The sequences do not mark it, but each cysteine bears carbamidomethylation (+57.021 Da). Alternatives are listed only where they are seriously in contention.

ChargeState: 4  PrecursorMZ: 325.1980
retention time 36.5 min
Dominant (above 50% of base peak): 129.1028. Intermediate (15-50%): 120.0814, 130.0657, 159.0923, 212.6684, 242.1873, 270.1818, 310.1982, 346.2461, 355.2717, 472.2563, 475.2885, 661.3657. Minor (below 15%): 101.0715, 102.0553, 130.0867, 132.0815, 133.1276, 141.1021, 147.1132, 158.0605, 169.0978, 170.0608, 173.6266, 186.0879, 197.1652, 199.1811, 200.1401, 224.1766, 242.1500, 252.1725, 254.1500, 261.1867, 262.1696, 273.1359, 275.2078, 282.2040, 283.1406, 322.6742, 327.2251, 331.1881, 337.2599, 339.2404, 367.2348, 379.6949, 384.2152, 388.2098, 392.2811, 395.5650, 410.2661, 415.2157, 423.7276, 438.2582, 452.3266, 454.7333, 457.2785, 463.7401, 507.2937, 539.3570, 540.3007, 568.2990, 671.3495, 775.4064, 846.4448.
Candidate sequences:
1) LKLPANWEAKK [high]
Modifications: none | Error: +5.8 ppm | Matched intensity: 63% | Precursor neutral mass: 1296.763 Da
Identified fragments: y1-18 129.1028, Imm-W 159.0923, b2 242.1873, y4 475.2885, y8^2+ 472.2563, b3 355.2717, y3 346.2461, b6-18^2+ 310.1982, y5 661.3657, y1-17 130.0867, y1 147.1132, y6^2+ 388.2098, int(AK) 200.1401, y4-18 457.2785, int(PA-28) 141.1021, b2-18 224.1766, b3-18 337.2599, y5^2+ 331.1881, y2 275.2078, y7^2+ 423.7276, int(PAN) 283.1406, y3^2+ 173.6266, y8-17^2+ 463.7401, Imm-E 102.0553, int(KLP) 339.2404, y5-17^2+ 322.6742, int(PA) 169.0978, y6 775.4064, y7 846.4448, y7-17^2+ 415.2157, y6-17^2+ 379.6949, y10^3+ 395.5650, b4 452.3266, int(AN) 186.0879

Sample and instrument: This one is from Homo sapiens. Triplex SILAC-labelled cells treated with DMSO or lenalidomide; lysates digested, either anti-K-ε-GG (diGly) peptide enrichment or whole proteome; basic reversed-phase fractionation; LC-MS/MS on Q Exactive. The sample: extract: whole proteome; method: triplex SILAC (light/medium/heavy), basic reversed-phase fractionation, Q Exactive; silac mix: light DMSO, medium lenalidomide 1 uM, heavy lenalidomide 10 uM; fraction: 13. Proteins were digested with trypsin. Fragmentation technique: HCD.